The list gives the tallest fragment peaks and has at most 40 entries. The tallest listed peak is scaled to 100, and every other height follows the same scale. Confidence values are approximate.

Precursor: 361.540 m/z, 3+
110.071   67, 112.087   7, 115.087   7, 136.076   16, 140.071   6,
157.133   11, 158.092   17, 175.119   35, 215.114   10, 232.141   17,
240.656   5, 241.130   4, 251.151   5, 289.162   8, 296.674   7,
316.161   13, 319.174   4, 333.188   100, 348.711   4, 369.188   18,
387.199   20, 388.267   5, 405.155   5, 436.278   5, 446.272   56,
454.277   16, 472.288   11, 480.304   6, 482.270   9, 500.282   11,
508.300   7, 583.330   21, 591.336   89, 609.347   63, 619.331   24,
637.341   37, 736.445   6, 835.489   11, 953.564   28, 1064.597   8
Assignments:
175.12 → y1
232.14 → y2
333.19 → y3
446.27 → y4
583.33 → y5
348.71 → y6++
953.56 → y8
387.20 → b3
500.28 → b4
637.34 → b5
319.17 → b5++
158.09 → y1-NH3
215.11 → y2-NH3
316.16 → y3-NH3
835.49 → y7-NH3
369.19 → b3-H2O
482.27 → b4-H2O
619.33 → b5-H2O
472.29 → a4
609.35 → a5
251.15 → int(LH)
508.30 → int(TRLH)
110.07 → immonium H
112.09 → immonium R-NH3
Likeliest peptide: ETRLHITGR
Conf.: 99%
Formula: C45H79N17O14
Explained intensity: 74%
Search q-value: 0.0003
Protein: NEDD8 ultimate buster 1 (NUB1, Q9Y5A7)
Residues: 102-110
Organism: Homo sapiens
Precursor neutral mass: 1081.598 Da

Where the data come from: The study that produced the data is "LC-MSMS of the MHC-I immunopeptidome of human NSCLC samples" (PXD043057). Sampled organism(s): Homo sapiens. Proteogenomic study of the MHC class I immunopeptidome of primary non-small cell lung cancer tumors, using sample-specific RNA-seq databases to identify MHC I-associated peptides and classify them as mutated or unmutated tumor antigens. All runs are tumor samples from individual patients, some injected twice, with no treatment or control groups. Peptides analyzed as is, no protease digest. Source instrument: orbitrap.